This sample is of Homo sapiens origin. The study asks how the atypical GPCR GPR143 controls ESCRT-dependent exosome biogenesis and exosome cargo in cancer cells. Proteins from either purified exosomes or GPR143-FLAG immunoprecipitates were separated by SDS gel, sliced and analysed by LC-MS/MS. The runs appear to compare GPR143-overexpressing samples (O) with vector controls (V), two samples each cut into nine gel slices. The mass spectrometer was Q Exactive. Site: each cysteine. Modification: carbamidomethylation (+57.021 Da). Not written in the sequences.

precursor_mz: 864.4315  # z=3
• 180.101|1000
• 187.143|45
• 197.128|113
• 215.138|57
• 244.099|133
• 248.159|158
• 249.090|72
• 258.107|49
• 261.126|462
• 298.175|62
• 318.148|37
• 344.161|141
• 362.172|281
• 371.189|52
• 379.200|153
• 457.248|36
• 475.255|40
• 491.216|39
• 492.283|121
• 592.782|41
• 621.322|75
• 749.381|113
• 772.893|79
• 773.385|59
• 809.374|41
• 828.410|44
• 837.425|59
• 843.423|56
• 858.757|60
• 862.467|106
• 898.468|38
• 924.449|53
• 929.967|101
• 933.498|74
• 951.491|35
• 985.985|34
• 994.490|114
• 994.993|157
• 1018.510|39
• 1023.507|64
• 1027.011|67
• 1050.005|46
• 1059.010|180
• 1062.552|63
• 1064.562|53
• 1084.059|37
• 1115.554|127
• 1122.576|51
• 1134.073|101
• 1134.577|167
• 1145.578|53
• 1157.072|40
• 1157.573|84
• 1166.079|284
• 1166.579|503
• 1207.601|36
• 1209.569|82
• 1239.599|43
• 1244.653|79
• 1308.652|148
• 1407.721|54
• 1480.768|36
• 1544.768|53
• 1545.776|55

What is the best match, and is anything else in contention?
IM[Oxidation]TLEESVQHVVM[Oxidation]EAIQELMTK 0.99

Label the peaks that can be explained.
int(TL-CO) 187.143; b2-CH4SO 197.128; int(TL) 215.138; y2 248.159; int(M[Oxidation]T) 249.090; int(QE) 258.107; b2 261.126; b3-CH4SO 298.175; b3-H2O 344.161; b3 362.172; int(IQE) 371.189; y3 379.200; b4-H2O 457.248; b4 475.255; int(M[Oxidation]TLE) 491.216; y4 492.283; b10^2 592.782; y5 621.322; y6 749.381; y13^2 772.893; y13^2+i 773.385; y14-NH3^2 828.410; precursor-NH3^3 858.757; y7 862.467; y16^2 929.967; y8 933.498; b17^2 985.985; y17^2 994.490; y17^2+i 994.993; y18-CH4SO^2 1027.011; y18-H2O^2 1050.005; y18^2 1059.010; y9 1062.552; y19^2 1115.554; y20-CH4SO^2 1134.073; y20-CH4SO^2+i 1134.577; y10-CH4SO 1145.578; y20-H2O^2 1157.072; y20-NH3^2 1157.573; y20^2 1166.079; y20^2+i 1166.579; y21-CH4SO^2 1207.601; y10 1209.569; y21^2 1239.599; y11-CH4SO 1244.653; y11 1308.652; y12 1407.721; y13-CH4SO 1480.768; y13 1544.768; y13+i 1545.776

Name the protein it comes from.
Protein Hook homolog 2 (HOOK2, Q96ED9), residues 135 to 156.

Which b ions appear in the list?
b2, b3, b4, b10 and b17.